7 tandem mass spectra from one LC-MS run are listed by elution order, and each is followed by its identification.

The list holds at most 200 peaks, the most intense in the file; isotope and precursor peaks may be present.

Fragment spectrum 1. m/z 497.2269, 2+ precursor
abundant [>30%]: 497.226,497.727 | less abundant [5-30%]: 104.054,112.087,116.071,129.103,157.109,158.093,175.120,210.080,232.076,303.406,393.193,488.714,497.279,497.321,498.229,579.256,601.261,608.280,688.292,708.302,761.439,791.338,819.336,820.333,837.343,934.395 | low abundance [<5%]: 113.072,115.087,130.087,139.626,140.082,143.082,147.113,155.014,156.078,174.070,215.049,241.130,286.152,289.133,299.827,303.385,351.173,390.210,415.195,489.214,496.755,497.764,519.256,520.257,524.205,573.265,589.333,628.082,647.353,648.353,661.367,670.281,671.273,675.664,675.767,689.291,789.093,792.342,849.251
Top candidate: REEGESMR [99%]
Calculated monoisotopic mass: 992.4345 Da | Intensity explained: 63% | Organism: Drosophila melanogaster | Neutral mass: 992.439 Da
Peaks accounted for: 104.054 -> imm(M); 112.087 -> imm(R-NH3); 157.109 -> y1-H2O; 158.093 -> y1-NH3; 175.120 -> y1; 286.152 -> b2; 289.133 -> y2-NH3; 393.193 -> y3; 415.195 -> b3; 488.714 -> precursor-NH3^2; 489.214 -> precursor-NH3^2 13C; 497.226 -> precursor^2; 497.727 -> precursor^2 13C; 498.229 -> precursor^2 13C2; 573.265 -> a5; 579.256 -> y5; 601.261 -> b5; 670.281 -> b6-H2O; 671.273 -> b6-NH3; 688.292 -> b6; 689.291 -> b6 13C; 708.302 -> y6; 791.338 -> a7; 792.342 -> a7 13C; 819.336 -> b7; 820.333 -> b7 13C; 837.343 -> y7

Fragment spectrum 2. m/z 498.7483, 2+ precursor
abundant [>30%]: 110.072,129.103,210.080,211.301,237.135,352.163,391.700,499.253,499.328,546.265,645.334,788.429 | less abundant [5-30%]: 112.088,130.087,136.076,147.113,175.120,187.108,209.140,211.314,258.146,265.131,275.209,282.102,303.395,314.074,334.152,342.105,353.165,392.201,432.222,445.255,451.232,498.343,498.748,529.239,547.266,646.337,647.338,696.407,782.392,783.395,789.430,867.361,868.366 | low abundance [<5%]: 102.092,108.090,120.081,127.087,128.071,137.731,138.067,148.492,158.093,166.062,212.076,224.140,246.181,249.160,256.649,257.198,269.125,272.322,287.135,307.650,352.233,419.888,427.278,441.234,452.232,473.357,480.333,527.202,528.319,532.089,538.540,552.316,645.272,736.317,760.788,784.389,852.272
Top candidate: DVHVNGAER [99%]
Calculated monoisotopic mass: 995.4785 Da | Intensity explained: 51% | Neutral mass: 995.482 Da
Peaks accounted for: 110.072 -> imm(H); 112.088 -> imm(R-NH3); 158.093 -> y1-NH3; 175.120 -> y1; 187.108 -> a2; 209.140 -> internal VH-CO; 237.135 -> internal VH; 287.135 -> y2-NH3; 334.152 -> b3-H2O; 352.163 -> b3; 353.165 -> b3 13C; 391.700 -> y7^2; 392.201 -> y7^2 13C; 432.222 -> y4; 441.234 -> y8^2; 451.232 -> b4; 452.232 -> b4 13C; 498.748 -> precursor^2; 529.239 -> y5-NH3; 546.265 -> y5; 547.266 -> y5 13C; 645.334 -> y6; 646.337 -> y6 13C; 647.338 -> y6 13C2; 782.392 -> y7; 783.395 -> y7 13C

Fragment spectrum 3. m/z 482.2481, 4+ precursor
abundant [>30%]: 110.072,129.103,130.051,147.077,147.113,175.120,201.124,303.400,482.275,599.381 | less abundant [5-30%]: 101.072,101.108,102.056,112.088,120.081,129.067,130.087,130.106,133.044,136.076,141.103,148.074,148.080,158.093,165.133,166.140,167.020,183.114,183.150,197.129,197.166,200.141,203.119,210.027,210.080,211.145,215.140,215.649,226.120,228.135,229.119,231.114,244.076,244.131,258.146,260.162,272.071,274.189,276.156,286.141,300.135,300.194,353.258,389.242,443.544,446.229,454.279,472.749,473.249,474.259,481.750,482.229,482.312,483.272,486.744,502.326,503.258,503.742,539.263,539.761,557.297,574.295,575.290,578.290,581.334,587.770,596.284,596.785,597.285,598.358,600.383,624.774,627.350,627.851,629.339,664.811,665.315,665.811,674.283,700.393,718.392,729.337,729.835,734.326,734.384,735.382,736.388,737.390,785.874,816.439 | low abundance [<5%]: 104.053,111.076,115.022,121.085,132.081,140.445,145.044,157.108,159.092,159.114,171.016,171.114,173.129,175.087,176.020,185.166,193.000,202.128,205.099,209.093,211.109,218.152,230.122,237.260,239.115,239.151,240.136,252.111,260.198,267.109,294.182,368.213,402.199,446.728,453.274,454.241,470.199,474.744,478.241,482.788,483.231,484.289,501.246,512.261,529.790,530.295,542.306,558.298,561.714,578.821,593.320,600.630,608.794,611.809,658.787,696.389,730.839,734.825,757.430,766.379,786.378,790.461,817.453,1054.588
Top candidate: KLNIEHNADNMSEVRR [99%]
Calculated monoisotopic mass: 1924.9537 Da | Intensity explained: 22% | Organism: Drosophila melanogaster | Neutral mass: 1924.963 Da
Peaks accounted for: 101.108 -> a1; 102.056 -> imm(E); 104.053 -> imm(M); 110.072 -> imm(H); 111.076 -> imm(H) 13C; 112.088 -> imm(R-NH3); 157.108 -> y1-H2O; 158.093 -> y1-NH3; 175.120 -> y1; 215.649 -> y3^2; 368.213 -> b6^2; 443.544 -> y11^3; 446.229 -> y7^2; 446.728 -> y7^2 13C; 503.742 -> y8^2; 539.263 -> y9^2; 539.761 -> y9^2 13C; 542.306 -> y4-NH3; 575.290 -> b10^2; 581.334 -> b5-NH3; 587.770 -> y10-NH3^2; 596.284 -> y10^2; 596.785 -> y10^2 13C; 597.285 -> y10^2 13C2; 598.358 -> b5; 629.339 -> y5-NH3; 664.811 -> y11^2; 665.315 -> y11^2 13C; 665.811 -> y11^2 13C2; 718.392 -> b6-NH3; 729.337 -> y12^2; 729.835 -> y12^2 13C; 785.874 -> y13^2; 786.378 -> y13^2 13C

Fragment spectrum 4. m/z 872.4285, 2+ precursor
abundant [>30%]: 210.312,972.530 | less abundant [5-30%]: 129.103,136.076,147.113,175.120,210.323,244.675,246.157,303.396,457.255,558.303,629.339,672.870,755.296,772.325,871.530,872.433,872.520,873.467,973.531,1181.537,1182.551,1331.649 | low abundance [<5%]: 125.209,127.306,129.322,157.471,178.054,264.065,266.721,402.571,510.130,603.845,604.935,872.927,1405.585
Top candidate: NGNKDQDPFVATPNAR [90%]
Calculated monoisotopic mass: 1742.8336 Da | Intensity explained: 31% | Organism: Drosophila melanogaster | Neutral mass: 1742.842 Da
Peaks accounted for: 175.120 -> y1; 246.157 -> y2; 457.255 -> y4; 558.303 -> y5; 629.339 -> y6; 755.296 -> b7-NH3; 772.325 -> b7; 872.433 -> precursor^2; 872.927 -> precursor^2 13C; 972.530 -> y9; 973.531 -> y9 13C

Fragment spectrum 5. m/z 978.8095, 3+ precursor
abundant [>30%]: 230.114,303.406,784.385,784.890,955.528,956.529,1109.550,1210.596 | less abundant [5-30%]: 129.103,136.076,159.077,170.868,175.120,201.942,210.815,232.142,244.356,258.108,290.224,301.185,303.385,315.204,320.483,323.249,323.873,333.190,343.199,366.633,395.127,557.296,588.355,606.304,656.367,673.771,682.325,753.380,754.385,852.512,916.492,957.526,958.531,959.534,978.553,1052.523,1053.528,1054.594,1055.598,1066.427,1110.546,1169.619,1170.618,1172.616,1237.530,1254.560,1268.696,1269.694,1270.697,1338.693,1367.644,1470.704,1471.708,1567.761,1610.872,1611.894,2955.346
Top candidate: FDKYQSNLEELPPYTGPTTFIC(cam)GTR [90%]
Calculated monoisotopic mass: 2933.3906 Da | Intensity explained: 32% | Neutral mass: 2933.407 Da
Peaks accounted for: 136.076 -> imm(Y); 175.120 -> y1; 333.190 -> y3; 606.304 -> y5; 682.325 -> b5; 753.380 -> y6; 754.385 -> y6 13C; 784.385 -> y14^2; 784.890 -> y14^2 13C; 1052.523 -> y9; 1053.528 -> y9 13C; 1109.550 -> y10; 1110.546 -> y10 13C; 1210.596 -> y11; 1237.530 -> b10-NH3; 1254.560 -> b10; 1367.644 -> b11; 1470.704 -> y13; 1471.708 -> y13 13C; 1567.761 -> y14

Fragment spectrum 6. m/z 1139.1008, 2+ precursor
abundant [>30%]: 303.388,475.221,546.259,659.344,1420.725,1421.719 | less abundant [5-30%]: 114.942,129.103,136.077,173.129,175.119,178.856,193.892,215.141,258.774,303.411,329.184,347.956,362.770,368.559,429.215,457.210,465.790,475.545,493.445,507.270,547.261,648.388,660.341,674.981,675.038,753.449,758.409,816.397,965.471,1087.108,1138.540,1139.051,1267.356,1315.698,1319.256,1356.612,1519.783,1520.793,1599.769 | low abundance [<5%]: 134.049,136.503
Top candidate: (pyro)-QYTVALVVPNQNHLEELAQK [90%]
Calculated monoisotopic mass: 2276.1801 Da | Intensity explained: 60% | Neutral mass: 2276.187 Da
Peaks accounted for: 129.103 -> y1-H2O; 136.077 -> imm(Y); 329.184 -> y3-NH3; 457.210 -> b4-H2O; 475.221 -> b4; 546.259 -> b5; 547.261 -> b5 13C; 659.344 -> b6; 660.341 -> b6 13C; 758.409 -> b7; 1420.725 -> y12; 1421.719 -> y12 13C; 1519.783 -> y13; 1520.793 -> y13 13C

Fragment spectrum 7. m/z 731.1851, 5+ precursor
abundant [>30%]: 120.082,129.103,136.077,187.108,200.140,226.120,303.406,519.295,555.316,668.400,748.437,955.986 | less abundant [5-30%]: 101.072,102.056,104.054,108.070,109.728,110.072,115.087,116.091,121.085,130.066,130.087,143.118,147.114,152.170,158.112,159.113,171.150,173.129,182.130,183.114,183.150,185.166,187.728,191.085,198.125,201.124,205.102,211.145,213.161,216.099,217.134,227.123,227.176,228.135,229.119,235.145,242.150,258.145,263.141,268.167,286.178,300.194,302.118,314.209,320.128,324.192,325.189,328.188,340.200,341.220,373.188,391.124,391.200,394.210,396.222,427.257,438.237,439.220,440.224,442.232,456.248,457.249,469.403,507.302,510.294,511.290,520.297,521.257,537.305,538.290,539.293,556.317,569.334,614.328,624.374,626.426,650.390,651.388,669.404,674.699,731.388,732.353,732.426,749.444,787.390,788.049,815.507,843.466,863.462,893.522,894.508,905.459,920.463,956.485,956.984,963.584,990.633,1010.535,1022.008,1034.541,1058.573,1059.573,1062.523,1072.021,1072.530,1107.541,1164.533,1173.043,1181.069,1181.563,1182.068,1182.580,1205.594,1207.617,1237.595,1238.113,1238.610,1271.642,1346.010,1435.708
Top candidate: QVLDVLPQVSVISMTMPNKHYFNFDTKPFQK [99%]
Calculated monoisotopic mass: 3650.8629 Da | Intensity explained: 70% | Neutral mass: 3650.889 Da
Peaks accounted for: 101.072 -> a1; 104.054 -> imm(M); 110.072 -> imm(H); 120.082 -> imm(F); 121.085 -> imm(F) 13C; 129.103 -> y1-H2O; 130.087 -> y1-NH3; 136.077 -> imm(Y); 147.114 -> y1; 159.113 -> internal VS-CO; 173.129 -> internal IS-CO; 183.114 -> internal IS-H2O; 183.150 -> internal LP-CO; 185.166 -> internal VL-CO; 187.108 -> internal VS; 198.125 -> internal PQ-CO; 200.140 -> a2; 201.124 -> internal IS; 211.145 -> internal LP; 213.161 -> internal VL; 226.120 -> internal PQ; 227.123 -> internal PQ 13C; 228.135 -> b2; 229.119 -> internal LD; 258.145 -> y2-NH3; 268.167 -> internal VSV-H2O; 286.178 -> internal VSV; 300.194 -> internal SVI; 302.118 -> internal SMT-H2O; 320.128 -> internal SMT; 324.192 -> b3-NH3; 325.189 -> internal PQV; 328.188 -> internal VLD; 340.200 -> internal PNK; 341.220 -> b3; 373.188 -> internal PFQ; 427.257 -> internal VLDV; 438.237 -> b4-H2O; 439.220 -> b4-NH3; 440.224 -> b4-NH3 13C; 442.232 -> internal DTKP; 456.248 -> b4; 457.249 -> b4 13C; 511.290 -> internal PQVSV; 519.295 -> y4; 520.297 -> y4 13C; 537.305 -> b5-H2O; 538.290 -> b5-NH3; 539.293 -> b5-NH3 13C; 555.316 -> b5; 556.317 -> b5 13C; 624.374 -> internal PQVSVI; 650.390 -> b6-H2O; 651.388 -> b6-H2O 13C; 668.400 -> b6; 669.404 -> b6 13C; 748.437 -> y6; 749.444 -> y6 13C; 787.390 -> internal PNKHYF; 863.462 -> y7; 893.522 -> b8; 920.463 -> y23^3; 955.986 -> y15^2; 956.485 -> y15^2 13C; 956.984 -> y15^2 13C2; 1010.535 -> y8; 1072.021 -> y17^2; 1072.530 -> y17^2 13C; 1107.541 -> y9-NH3; 1181.069 -> y19^2; 1181.563 -> y19^2 13C; 1182.068 -> y19^2 13C2; 1182.580 -> y19^2 13C3; 1237.595 -> y20^2; 1271.642 -> y10; 1435.708 -> y24-NH3^2

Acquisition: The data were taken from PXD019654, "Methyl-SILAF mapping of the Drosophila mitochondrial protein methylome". The biological source of the sample is Drosophila melanogaster. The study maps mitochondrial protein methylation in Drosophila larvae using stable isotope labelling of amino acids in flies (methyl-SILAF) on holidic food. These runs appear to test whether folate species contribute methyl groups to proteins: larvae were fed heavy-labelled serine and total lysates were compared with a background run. The sample was digested using trypsin. Ion dissociation was performed by HCD.